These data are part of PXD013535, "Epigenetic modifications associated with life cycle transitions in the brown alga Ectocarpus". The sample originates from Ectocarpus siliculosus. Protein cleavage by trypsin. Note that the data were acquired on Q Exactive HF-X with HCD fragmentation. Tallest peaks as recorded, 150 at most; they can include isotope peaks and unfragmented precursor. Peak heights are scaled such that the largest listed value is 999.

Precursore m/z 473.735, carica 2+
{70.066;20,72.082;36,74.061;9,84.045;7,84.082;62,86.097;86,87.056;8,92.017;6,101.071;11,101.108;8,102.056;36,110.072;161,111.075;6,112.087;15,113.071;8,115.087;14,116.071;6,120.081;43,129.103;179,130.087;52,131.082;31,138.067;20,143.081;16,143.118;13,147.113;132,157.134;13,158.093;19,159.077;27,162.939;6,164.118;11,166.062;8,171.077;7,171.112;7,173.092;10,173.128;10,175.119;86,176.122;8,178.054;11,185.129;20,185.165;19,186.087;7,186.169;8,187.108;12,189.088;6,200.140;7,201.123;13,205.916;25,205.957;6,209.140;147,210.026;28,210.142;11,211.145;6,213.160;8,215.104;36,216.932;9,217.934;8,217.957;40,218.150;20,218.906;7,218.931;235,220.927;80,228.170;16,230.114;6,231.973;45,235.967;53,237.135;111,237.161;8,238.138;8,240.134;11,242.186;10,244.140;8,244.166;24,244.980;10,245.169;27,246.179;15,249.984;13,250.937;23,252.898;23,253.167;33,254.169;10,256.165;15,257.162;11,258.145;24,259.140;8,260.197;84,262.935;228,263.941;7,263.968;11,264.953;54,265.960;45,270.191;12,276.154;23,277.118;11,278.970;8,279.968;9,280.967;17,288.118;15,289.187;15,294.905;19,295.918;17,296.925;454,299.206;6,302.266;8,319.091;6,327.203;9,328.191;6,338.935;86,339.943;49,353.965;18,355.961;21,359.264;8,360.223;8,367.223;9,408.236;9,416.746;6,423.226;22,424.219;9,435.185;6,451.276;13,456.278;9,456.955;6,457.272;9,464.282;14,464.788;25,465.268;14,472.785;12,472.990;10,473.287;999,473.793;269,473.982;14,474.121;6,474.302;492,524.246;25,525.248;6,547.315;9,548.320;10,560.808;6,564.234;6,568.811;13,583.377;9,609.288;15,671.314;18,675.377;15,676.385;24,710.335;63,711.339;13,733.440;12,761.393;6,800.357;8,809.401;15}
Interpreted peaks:
147.113	y1 +K
276.154	y2 +E
423.226	y3 +F
609.288	y5 +GE
710.335	y6 +T
809.401	y7 +V
237.135	b2 +HV
524.246	b5 +TGE
671.314	b6 +F
800.357	b7 +E
129.103	y1-H2O
130.087	y1-NH3
258.145	y2-H2O
209.140	a2
288.118	int TGE
435.185	int TGEF
72.082	V immonium
74.061	T immonium
84.045	E-H2O immonium
84.082	K-NH3 immonium
101.108	K immonium
102.056	E immonium
110.072	H immonium
120.081	F immonium
111.075	H immonium+i
210.142	a2+i
238.138	b2+i
525.248	b5+i
711.339	y6+i
Leading candidate: HVTGEFEK
Est. probability: 0.99
Competing matches: none found
Mods: none
Elemental formula: C42H63N11O14
Theoretical neutral mass: 945.4556 Da
Backbone bonds with an ion: 6 of 7
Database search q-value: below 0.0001
Protein's organism: Ectocarpus siliculosus
Measured neutral mass: 945.455 Da